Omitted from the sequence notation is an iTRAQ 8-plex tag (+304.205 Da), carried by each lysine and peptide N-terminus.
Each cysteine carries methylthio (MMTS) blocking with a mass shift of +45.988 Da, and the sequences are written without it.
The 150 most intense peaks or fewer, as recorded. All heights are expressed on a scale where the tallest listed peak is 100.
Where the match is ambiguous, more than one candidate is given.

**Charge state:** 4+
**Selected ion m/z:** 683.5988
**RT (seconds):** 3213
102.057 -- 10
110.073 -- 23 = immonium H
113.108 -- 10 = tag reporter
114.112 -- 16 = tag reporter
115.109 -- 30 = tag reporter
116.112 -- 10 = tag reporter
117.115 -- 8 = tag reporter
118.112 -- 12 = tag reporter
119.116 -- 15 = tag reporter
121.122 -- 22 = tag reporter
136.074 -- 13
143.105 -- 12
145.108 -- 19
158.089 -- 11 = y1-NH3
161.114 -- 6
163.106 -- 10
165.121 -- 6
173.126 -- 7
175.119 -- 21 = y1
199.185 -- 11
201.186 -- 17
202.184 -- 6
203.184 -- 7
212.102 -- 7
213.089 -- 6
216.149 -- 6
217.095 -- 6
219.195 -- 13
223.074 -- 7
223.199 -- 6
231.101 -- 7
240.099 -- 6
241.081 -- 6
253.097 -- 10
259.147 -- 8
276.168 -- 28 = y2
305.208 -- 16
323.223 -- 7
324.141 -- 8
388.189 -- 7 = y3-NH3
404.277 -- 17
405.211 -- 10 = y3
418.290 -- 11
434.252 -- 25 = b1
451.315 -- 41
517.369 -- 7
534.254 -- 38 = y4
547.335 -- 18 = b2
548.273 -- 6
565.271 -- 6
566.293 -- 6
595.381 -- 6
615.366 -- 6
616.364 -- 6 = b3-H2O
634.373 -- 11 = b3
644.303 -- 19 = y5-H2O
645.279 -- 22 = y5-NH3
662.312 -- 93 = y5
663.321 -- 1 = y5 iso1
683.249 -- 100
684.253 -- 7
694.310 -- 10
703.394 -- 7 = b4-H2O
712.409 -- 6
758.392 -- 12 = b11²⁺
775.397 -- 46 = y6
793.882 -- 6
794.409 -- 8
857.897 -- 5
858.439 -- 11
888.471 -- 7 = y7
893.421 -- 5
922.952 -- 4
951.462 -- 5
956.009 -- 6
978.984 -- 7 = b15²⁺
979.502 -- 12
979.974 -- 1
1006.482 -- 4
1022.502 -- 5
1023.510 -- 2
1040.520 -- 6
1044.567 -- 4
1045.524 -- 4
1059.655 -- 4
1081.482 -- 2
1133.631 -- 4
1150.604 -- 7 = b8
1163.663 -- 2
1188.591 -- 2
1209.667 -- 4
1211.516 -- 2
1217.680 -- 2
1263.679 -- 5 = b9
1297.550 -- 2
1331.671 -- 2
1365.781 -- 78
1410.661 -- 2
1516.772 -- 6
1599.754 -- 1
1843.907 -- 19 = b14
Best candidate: ELSSTEAQLHDAQELLQEETR, probability 99%
Formula: C107[13C]7H187N32[15N]O44
Mass error: +1.7 ppm
Intensity explained: 45%
Bonds covered: 13 of 20
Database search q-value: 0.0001
Measured neutral mass: 2730.366 Da
Order taken from the database: S4-Q8, H10-D11, A12-E14

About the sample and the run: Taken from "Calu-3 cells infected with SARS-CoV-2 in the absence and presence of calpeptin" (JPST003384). Sample: Homo sapiens. Conditions of this sample: strain: Calu-3; material: cells. Enzyme used for proteolysis: trypsin. Note that the instrument was TripleTOF 5600.